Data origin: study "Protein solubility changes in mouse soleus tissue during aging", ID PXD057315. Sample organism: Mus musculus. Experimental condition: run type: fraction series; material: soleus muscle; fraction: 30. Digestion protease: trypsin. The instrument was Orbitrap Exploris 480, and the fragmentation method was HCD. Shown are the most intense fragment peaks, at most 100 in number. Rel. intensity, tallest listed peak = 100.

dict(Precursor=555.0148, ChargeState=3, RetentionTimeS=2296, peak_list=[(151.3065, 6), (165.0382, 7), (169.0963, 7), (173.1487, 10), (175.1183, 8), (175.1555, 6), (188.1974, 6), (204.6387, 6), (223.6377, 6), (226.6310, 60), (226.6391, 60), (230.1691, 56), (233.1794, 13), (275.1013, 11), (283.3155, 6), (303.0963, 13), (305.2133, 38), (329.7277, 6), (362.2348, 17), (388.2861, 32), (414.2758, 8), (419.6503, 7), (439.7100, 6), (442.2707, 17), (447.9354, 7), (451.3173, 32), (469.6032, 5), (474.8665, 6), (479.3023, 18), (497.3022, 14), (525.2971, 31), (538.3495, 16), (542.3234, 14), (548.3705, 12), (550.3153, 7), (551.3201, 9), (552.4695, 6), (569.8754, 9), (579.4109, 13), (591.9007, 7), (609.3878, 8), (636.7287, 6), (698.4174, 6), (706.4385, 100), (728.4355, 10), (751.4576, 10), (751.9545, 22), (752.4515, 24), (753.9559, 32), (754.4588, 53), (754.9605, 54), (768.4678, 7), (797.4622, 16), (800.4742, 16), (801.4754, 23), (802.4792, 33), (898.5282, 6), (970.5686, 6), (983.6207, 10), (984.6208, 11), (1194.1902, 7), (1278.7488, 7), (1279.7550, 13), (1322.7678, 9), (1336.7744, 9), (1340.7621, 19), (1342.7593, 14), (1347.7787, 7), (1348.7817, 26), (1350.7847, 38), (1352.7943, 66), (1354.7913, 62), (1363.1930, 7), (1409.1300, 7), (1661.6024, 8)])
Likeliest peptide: [TMTpro]-GYK[TMTpro]PASK[TMTpro]
P(correct): 0.99
Monoisotopic mass: 1662.0286 Da | Bonds covered: 6 of 6 | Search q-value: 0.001 | Source protein: Autophagy-related protein 9A (Atg9a, Q68FE2) | Location: 357-363
Peak assignments: 706.4385: y4; 305.2133: intact tag; 451.3173: y1; 525.2971: b2; 479.3023: b3^2+; 362.2348: b1; 538.3495: y2; 497.3022: a2; 569.8754: y5^2+; 609.3878: y3